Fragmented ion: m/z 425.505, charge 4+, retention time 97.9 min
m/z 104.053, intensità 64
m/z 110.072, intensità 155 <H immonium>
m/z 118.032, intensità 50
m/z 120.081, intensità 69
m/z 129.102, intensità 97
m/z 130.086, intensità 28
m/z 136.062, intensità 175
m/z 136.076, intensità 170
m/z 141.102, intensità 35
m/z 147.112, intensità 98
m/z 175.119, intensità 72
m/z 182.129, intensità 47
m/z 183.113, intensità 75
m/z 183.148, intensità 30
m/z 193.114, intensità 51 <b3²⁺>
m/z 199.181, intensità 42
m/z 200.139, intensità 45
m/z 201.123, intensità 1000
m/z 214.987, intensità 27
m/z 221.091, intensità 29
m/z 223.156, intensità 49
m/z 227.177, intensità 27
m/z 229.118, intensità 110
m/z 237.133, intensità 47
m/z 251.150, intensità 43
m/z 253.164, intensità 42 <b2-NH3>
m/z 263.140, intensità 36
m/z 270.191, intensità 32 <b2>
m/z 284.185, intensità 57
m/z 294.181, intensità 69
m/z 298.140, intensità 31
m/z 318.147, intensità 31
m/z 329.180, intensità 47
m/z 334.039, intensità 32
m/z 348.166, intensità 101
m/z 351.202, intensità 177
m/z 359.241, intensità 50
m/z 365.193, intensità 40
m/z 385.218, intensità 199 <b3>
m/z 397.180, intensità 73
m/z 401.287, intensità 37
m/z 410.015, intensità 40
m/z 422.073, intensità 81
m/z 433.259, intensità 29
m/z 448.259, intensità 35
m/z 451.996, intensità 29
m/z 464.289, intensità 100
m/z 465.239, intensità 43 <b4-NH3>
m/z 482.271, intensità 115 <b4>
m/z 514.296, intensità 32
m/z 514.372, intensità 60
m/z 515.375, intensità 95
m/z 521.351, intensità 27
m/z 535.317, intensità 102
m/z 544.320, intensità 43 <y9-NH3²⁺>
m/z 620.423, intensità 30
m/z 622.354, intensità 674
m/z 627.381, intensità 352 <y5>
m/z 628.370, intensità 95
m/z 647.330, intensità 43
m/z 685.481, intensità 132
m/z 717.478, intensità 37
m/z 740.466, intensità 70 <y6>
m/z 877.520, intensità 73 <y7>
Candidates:
  LRDPLQVHLPIREL	strong, 90%
Modifications: none
Calculated mass: 1697.9941 Da
Explained intensity: 20%
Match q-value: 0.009
Order not shown by the fragments: L1-R2, L5-V7, P10-L14

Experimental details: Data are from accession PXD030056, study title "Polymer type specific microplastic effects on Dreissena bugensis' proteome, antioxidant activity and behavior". The sample is from Dreissena rostriformis bugensis. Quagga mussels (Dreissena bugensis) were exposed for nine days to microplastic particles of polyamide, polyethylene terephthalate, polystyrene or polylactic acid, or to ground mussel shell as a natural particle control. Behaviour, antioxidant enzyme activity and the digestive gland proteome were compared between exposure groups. The digesting enzyme was trypsin. MS/MS acquired on Q Exactive HF-X.